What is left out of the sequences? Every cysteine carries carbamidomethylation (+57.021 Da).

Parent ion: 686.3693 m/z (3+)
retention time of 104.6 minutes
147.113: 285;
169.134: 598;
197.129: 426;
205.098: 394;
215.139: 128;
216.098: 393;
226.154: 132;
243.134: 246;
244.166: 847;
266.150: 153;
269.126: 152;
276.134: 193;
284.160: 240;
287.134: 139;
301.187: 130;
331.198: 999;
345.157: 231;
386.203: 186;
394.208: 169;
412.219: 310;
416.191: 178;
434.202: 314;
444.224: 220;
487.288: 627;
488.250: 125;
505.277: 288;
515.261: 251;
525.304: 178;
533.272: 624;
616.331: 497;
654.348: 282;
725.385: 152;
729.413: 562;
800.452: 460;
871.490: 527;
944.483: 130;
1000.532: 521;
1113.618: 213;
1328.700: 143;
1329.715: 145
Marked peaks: 147.113 y1 +K; 244.166 y2 +P; 331.198 y3 +S; 487.288 y5 +GV; 616.331 y6 +E; 729.413 y7 +L; 800.452 y8 +A; 871.490 y9 +A; 1000.532 y10 +E; 1113.618 y11 +L; 205.098 b2 +FG; 276.134 b3 +A; 434.202 b5 +SA; 533.272 b6 +V; 944.483 b10; 226.154 y2-H2O; 345.157 b4-H2O; 416.191 b5-H2O; 515.261 b6-H2O; 505.277 a6; 169.134 int VP-CO; 197.129 int VP; 215.139 int LE-CO; 216.098 int SQ; 243.134 int LE; 266.150 int PVS-H2O; 284.160 int PVS; 287.134 int GASA; 412.219 int PVSQ; 525.304 int PVSQL; 654.348 int PVSQLE
Call: FGASAVPVSQLEAALEGVSPK
Probability correct: 0.99
Modified residues: none | Molecular formula: C92H149N23O30 | Theoretical neutral mass: 2056.0841 Da | Precursor neutral mass: 2056.086 Da | Residues the ladder does not order: F1-G2, S4-A5, P7-Q10, G17-V18

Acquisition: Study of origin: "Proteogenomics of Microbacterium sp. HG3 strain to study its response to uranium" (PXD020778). The biological source of the sample is Microbacterium sp. Enzyme: trypsin. The instrument in this experiment was Q Exactive HF.